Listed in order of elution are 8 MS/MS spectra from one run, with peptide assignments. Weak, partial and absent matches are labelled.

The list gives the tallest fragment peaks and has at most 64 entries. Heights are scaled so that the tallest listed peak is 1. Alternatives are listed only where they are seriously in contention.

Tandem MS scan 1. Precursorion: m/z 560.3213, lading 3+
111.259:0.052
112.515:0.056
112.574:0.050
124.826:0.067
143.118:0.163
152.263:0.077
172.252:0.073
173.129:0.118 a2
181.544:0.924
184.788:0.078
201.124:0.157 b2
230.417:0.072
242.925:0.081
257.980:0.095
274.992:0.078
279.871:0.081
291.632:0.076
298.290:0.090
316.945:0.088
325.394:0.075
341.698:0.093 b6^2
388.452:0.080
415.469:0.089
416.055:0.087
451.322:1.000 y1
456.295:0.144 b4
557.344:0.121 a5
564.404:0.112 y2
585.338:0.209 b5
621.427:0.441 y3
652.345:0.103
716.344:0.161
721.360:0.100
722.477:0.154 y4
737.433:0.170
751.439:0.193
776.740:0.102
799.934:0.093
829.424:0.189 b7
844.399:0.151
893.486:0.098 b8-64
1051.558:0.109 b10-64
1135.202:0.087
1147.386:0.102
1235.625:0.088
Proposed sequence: ISVREPM(ox)QTGIK(tmtpro)
Probability correct: 0.99
Monoisotopic mass: 1677.9408 Da | Error: +0.7 ppm | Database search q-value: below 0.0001 | Taxon: Mus musculus | Observed mass: 1677.942 Da

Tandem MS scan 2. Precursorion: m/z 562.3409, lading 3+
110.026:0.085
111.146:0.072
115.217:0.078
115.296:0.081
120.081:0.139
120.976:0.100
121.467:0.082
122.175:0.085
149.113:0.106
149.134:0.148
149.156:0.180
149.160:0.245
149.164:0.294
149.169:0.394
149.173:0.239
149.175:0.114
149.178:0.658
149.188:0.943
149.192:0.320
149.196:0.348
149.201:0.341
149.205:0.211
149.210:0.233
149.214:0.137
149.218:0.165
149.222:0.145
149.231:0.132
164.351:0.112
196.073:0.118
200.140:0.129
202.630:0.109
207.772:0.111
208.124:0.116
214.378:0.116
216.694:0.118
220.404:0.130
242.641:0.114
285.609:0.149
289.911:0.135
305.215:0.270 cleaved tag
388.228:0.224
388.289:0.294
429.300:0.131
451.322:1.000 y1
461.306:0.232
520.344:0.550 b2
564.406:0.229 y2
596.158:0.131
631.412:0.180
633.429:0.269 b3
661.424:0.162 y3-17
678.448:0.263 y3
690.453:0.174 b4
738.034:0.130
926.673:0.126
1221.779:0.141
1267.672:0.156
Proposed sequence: SK(tmtpro)IGSTENLK(tmtpro)
Probability correct: 0.99
Monoisotopic mass: 1684.0016 Da | Error: -0.5 ppm | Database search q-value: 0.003 | Taxon: Mus musculus | Observed mass: 1684.001 Da

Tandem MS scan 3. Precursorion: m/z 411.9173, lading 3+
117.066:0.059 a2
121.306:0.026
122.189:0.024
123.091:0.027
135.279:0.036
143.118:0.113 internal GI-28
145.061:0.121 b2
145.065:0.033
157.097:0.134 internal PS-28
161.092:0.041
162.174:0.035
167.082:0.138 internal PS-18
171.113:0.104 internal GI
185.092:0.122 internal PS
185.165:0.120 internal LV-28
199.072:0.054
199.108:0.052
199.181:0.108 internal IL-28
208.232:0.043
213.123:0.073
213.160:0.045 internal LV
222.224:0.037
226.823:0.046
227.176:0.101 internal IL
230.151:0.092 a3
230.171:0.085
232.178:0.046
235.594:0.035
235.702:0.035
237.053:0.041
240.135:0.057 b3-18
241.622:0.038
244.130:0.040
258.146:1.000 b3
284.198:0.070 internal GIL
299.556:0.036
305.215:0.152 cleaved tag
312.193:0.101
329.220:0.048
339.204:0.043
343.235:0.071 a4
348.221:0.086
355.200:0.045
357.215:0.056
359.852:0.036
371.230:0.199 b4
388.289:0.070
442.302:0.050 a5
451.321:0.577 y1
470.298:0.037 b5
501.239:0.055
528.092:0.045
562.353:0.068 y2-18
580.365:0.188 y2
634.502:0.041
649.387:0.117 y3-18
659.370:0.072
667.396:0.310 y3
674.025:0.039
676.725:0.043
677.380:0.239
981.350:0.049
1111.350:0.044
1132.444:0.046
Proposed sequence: SGILVPSEK(tmtpro)
Probability correct: 0.99
Monoisotopic mass: 1232.7301 Da | Error: -0.0 ppm | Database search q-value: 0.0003 | Taxon: Mus musculus | Observed mass: 1232.730 Da

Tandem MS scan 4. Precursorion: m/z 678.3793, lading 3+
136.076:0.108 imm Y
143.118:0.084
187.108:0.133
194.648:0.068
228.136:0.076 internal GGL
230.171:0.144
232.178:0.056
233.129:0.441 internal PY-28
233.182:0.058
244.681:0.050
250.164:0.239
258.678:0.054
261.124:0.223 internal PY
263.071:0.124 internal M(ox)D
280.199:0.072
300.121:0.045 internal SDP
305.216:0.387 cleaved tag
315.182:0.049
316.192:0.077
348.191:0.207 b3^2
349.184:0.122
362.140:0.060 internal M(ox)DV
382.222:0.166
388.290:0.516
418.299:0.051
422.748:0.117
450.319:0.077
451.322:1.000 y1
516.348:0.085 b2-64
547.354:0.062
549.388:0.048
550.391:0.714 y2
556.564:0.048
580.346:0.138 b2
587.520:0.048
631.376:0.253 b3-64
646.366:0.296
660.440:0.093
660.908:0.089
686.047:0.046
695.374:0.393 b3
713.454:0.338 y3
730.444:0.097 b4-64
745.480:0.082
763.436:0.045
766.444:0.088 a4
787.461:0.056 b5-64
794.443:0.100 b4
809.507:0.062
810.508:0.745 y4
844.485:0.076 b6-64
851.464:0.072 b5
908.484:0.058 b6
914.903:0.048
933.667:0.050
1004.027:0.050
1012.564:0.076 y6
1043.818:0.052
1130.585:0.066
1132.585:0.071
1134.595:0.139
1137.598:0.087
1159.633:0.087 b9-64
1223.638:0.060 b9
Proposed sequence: K(tmtpro)M(ox)DVGGLSDPYVK(tmtpro)
Probability correct: 0.95
Monoisotopic mass: 2032.1160 Da | Error: +0.0 ppm | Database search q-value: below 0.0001 | Observed mass: 2032.116 Da

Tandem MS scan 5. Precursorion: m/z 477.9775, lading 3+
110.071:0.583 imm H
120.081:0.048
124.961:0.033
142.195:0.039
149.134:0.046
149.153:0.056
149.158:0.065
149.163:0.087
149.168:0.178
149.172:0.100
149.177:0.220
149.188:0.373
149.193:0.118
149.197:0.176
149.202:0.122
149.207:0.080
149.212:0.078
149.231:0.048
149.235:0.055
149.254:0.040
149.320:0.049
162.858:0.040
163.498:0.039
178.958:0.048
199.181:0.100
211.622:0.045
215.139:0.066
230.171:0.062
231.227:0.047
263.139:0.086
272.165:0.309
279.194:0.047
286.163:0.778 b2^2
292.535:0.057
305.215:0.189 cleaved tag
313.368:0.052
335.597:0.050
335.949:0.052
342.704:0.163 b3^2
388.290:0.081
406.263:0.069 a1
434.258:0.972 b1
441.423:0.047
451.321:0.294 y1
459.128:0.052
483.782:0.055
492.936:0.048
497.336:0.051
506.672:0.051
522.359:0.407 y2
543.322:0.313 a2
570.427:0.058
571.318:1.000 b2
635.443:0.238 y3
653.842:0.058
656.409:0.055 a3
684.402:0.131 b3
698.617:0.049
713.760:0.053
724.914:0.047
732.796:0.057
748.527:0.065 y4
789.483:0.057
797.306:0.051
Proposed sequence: (tmtpro)-EHLLLAK(tmtpro)
Probability correct: 0.98
Monoisotopic mass: 1430.9106 Da | Error: +0.0 ppm | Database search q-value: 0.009 | Taxon: Mus musculus | Observed mass: 1430.911 Da

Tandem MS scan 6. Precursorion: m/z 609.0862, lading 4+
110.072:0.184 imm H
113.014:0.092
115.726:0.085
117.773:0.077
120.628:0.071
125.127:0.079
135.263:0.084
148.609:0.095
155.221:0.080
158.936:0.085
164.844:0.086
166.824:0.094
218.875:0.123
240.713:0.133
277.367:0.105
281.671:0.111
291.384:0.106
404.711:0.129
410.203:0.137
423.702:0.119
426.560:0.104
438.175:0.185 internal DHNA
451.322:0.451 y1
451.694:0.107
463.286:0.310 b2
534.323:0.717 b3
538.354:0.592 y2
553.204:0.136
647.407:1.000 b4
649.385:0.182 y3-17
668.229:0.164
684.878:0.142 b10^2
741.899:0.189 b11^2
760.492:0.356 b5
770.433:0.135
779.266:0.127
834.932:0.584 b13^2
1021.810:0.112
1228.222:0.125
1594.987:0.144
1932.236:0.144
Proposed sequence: (tmtpro)-SAALLLQN(deam)DHNADVQSK(tmtpro)
Probability correct: 0.80
Not ruled out: (tmtpro)-SAALLLQ(deam)NDHNADVQSK(tmtpro) (0.10); (tmtpro)-SAALLLQNDHN(deam)ADVQSK(tmtpro) (0.05)
Same sequence; the site is what is uncertain.
Taxon: Mus musculus | Observed mass: 2432.316 Da

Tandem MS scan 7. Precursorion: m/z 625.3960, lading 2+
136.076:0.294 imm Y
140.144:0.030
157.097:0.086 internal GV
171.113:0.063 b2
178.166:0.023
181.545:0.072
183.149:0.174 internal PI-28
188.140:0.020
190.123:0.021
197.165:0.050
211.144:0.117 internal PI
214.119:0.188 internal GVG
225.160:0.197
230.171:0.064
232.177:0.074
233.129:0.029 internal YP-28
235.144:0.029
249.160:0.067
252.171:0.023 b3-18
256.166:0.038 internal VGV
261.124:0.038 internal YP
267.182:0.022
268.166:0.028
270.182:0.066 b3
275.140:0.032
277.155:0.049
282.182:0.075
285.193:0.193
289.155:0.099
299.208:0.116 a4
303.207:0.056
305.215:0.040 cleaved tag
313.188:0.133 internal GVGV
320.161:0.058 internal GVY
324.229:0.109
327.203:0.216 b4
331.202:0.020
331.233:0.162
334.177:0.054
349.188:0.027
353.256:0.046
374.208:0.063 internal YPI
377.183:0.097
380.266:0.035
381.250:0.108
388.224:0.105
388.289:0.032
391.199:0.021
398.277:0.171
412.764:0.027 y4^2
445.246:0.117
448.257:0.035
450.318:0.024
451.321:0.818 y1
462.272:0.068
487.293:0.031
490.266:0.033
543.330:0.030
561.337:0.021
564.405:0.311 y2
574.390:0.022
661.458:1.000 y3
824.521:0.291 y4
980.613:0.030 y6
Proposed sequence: LGVGVYPIK(tmtpro)
Probability correct: 0.99
Monoisotopic mass: 1248.7766 Da | Error: +0.6 ppm | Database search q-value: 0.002 | Taxon: Mus musculus | Observed mass: 1248.777 Da

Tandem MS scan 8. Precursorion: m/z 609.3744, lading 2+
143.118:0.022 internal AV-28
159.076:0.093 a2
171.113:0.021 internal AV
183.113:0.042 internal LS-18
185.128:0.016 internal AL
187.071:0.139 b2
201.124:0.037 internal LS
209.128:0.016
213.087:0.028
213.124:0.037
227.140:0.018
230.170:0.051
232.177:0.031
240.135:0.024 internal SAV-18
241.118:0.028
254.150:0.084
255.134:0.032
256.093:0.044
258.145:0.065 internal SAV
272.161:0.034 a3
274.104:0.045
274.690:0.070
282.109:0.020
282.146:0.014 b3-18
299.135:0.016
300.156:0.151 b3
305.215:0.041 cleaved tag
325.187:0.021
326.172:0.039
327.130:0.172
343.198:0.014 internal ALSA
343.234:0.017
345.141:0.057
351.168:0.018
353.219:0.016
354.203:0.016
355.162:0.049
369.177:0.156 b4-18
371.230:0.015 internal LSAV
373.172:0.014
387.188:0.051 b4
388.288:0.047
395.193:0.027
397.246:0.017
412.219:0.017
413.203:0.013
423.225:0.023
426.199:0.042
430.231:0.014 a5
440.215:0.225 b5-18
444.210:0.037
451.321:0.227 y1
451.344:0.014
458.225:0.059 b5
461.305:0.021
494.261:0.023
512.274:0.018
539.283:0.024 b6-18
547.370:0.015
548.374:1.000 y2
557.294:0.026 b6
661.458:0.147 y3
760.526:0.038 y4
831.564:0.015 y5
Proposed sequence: DALSAVLPK(tmtpro)
Probability correct: 0.99
Monoisotopic mass: 1216.7352 Da | Error: -0.8 ppm | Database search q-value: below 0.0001 | Observed mass: 1216.734 Da

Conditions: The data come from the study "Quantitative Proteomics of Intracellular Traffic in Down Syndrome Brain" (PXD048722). The material is from Mus musculus. The study asks whether chronic fluoxetine treatment in young adulthood changes the synaptic proteome of the cerebral cortex in the Ts65Dn Down syndrome mouse model compared with euploid littermates. Male trisomic and euploid mice received fluoxetine or water from 28 to 88 days of age (4 per group), and synaptic fractions were compared by multiplexed quantitative proteomics. Experimental condition: strain: Ts65Dn x B6C3F1 offspring; material: cerebral cortex synaptic fraction; extract: Triton-insoluble synaptic fraction. Digestion: trypsin. Instrument of acquisition: Orbitrap Fusion.